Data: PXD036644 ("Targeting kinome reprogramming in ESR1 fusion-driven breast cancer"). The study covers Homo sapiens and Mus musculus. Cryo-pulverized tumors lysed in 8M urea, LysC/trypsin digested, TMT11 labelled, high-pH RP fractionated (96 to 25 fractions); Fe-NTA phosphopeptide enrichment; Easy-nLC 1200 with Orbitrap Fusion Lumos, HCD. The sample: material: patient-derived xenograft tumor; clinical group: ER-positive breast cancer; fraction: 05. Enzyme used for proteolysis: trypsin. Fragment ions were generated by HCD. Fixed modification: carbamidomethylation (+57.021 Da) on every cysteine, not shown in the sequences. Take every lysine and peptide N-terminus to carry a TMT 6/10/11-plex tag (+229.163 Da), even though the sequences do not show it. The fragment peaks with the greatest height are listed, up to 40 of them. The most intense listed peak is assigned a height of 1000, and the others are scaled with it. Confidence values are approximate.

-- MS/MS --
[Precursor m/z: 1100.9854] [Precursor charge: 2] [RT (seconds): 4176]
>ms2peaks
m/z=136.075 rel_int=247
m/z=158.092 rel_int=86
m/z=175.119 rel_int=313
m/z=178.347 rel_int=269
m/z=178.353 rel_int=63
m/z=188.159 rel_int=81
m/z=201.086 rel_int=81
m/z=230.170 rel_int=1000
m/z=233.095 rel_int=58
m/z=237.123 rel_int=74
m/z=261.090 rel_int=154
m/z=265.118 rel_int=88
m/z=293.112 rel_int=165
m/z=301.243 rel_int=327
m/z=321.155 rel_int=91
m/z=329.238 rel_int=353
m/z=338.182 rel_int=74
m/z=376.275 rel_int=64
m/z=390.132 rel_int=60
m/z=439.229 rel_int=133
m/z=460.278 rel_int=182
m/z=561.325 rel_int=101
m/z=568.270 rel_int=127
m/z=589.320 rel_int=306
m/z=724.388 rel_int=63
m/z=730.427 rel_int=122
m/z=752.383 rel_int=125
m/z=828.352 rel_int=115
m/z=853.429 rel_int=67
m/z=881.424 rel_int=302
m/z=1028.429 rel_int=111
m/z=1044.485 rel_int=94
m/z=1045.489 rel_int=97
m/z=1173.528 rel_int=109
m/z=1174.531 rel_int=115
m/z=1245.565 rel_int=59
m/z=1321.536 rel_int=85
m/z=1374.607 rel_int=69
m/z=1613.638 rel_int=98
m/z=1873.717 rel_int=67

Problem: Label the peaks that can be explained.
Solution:
- y1 +R, 175.119
- y2 +Y, 338.182
- y3 +T, 439.229
- y4 +E, 568.270
- y6 +ME, 828.352
- y8 +AE, 1028.429
- b1 +V, 329.238
- b2 +M, 460.278
- b3 +E, 589.320
- b4 +Y, 752.383
- b5 +E, 881.424
- b6 +Y, 1044.485
- b7 +E, 1173.528
- y1-NH3, 158.092
- y2-NH3, 321.155
- a1, 301.243
- a3, 561.325
- a4, 724.388
- a5, 853.429
- int EA, 201.086
- int ME-CO, 233.095
- int TY-CO, 237.123
- int ME, 261.090
- int TY, 265.118
- int EY, 293.112
- int EME, 390.132
- immonium Y, 136.075
- intact tag, 230.170
- b6 iso1, 1045.489
- b7 iso1, 1174.531

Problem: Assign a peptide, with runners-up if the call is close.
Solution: VMEYEYEAEMEETYR
Certainty: 99%
Other possibilities: none in contention

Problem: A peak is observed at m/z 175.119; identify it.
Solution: Identity of m/z 175.119: y1 - the last residue (R), charge 1+.

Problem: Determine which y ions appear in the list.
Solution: y1, y2, y3, y4, y6 and y8.